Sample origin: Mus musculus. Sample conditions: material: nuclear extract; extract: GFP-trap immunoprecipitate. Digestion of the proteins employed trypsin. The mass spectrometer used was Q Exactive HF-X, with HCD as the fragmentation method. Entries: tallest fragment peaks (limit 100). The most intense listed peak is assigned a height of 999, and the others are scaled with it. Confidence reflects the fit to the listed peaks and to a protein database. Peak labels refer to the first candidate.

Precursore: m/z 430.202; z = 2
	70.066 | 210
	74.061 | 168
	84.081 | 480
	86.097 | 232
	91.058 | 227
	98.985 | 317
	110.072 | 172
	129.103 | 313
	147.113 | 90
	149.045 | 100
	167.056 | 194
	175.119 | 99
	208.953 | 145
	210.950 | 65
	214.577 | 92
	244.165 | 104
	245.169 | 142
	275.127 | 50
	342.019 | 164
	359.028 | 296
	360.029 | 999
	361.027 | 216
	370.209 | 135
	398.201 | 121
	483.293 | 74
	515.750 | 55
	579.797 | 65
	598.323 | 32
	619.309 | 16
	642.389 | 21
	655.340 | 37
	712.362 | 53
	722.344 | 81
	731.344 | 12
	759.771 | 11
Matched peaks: 370.209 -> y3 +ANR[+10.0083] | 483.293 -> y4 +I | 598.323 -> y5 +D | 655.340 -> y6 +G | 712.362 -> y7 +G | 86.097 -> immonium L/I
First choice: M[+15.9949]GGDIANR[+10.0083]
Estimated probability: 0.90
Close rivals: none in contention
Formula: C26[13C]6H56N8[15N]4O13S | Theoretical neutral mass: 858.3893 Da | Explained intensity: 10% | Source protein: Proliferation-associated protein 2G4 (Pa2g4, P50580) | Organism: Mus musculus | Observed mass: 858.389 Da | Residues whose order the peaks leave open: A6-R8